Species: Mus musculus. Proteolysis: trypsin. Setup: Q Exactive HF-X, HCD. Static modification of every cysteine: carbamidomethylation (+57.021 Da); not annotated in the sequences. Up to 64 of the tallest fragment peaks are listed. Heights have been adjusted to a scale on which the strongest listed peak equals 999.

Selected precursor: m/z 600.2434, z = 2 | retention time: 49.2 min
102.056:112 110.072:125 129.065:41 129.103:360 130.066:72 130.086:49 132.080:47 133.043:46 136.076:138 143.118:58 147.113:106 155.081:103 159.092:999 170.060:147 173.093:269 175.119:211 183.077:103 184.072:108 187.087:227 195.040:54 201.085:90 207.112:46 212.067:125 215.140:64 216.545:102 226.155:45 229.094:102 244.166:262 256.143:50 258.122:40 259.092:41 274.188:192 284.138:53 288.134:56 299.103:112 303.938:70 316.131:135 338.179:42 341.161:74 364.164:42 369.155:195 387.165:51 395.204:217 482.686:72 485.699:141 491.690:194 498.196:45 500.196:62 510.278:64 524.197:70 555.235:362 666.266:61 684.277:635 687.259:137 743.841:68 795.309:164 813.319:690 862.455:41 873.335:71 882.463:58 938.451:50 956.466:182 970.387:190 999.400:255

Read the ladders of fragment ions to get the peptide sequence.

Taking the precursor at m/z 600.2434 with its charge of 2+, we get a neutral mass of 1198.472 Da.

y-ion ladder, read starting at the C-terminus, from H2O plus a proton (19.018):
y1 175.119: +156.101 = R
y2 338.179: +163.060 = Y
y3 395.204: +57.025 = G
y4 555.235: +160.031 = C(+57.02)
y5 684.277: +129.042 = E
y6 813.319: +129.042 = E
y7 999.400: +186.081 = W
Gap from the last y ion to MH+: 200.08 = possibly A + E

For the b series, read from the N-terminus and start from a proton (1.007):
b2 201.085: +200.078 = possibly A + E
b3 387.165: +186.080 = W

Sequence with mass gaps: {200.078}WEECGYR.

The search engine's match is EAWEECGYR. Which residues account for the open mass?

Gap 200.078 -> EA (200.080)
Peptide mass: 1198.471 Da (calculated).

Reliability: 99%
Peak assignments:
immonium W 159.092
y6 813.319
y5 684.277
y4 555.235
a2 173.093
y7 999.400
y3 395.204
y1 175.119
b3-H2O 369.155
y7-NH3^2 491.690
y6-H2O 795.309
immonium Y 136.076
int WE 316.131
a1 102.056
b2-H2O 183.077
b2 201.085
y7^2 500.196
y5-H2O 666.266
int WE-CO 288.134
b3 387.165
immonium C(cam) 133.043
b4-H2O 498.196
y2 338.179
int EE 259.092
int AW 258.122